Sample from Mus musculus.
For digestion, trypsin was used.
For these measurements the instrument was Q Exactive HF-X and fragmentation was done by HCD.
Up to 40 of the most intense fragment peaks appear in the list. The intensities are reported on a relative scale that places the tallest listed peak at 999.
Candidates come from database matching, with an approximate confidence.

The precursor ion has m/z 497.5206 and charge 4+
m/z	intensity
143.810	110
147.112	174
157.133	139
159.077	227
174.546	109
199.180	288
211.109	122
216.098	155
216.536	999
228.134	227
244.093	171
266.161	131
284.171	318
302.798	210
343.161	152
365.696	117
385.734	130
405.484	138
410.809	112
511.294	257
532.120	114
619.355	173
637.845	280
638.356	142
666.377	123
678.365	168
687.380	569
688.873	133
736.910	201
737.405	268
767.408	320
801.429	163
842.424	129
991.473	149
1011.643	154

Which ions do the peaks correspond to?
147.11 y_1+, 284.17 y_2+, 511.29 y_4+, 637.85 y_10++, 687.38 y_11++, 736.91 y_12++, 801.43 y_13++, 159.08 b_2+, 266.16 y_2-H2O+, 678.37 y_11-H2O++, 343.16 internal NEV, 737.41 y_12++ iso1

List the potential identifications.
SAINEVVTREYTINIHK - confident, 99%

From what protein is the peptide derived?
Large ribosomal subunit protein eL31 (Rpl31, P62900), residues 15 to 31.

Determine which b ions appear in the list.
b2.